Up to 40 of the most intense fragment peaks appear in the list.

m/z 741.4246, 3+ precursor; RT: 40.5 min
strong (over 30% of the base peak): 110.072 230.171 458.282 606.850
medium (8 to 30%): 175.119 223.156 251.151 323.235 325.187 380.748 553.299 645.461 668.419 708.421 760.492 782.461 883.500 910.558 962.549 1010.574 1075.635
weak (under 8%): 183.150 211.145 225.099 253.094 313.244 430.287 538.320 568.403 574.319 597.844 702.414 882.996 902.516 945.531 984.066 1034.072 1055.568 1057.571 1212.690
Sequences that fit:
- [TMT6plex]-K[Succinyl]PLNIDHLSDDK[TMT6plex]LR, 90%
Modifications: a TMT 6/10/11-plex tag on the N-terminus, succinylation on K1 and a TMT 6/10/11-plex tag on K12
Backbone bonds with an ion: 9 of 13
Protein's organism: Mus musculus
Observed mass: 2221.252 Da
Order not fixed by the main ion series: P2-L3, I5-D6, S9-D10, K12-L13
Interpreted peaks:
H immonium: 110.072
y1: 175.119
int PL-CO: 183.150
int PL: 211.145
int HL-CO: 223.156
int DH-CO: 225.099
intact tag: 230.171
int HL: 251.151
int DH: 253.094
y3^2: 323.235
int PLN: 325.187
y4^2: 380.748
a1: 430.287
b1: 458.282
y7^2: 538.320
int PLNID: 553.299
b7^2: 574.319
y8-H2O^2: 597.844
y8^2: 606.850
y3: 645.461
b3: 668.419
y4: 760.492
b4: 782.461
y13^2: 882.996
y13^2 iso1: 883.500
y6-NH3: 945.531
y6: 962.549
b6: 1010.574
y7: 1075.635
y8: 1212.690

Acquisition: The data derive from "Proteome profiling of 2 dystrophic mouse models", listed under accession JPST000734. In terms of species, the sample is from Mus musculus. Sample conditions: strain: C57BL/6 background; material: tibialis anterior muscle; health: mixed: healthy and Duchenne muscular dystrophy models; time: 80 weeks of age; multiplexed genotypes: wild type, mdx, mdx52 (3 mice each); fraction: IEF fraction 54. Proteins were cut into peptides with trypsin. For these measurements the instrument was Q Exactive and fragmentation was done by HCD.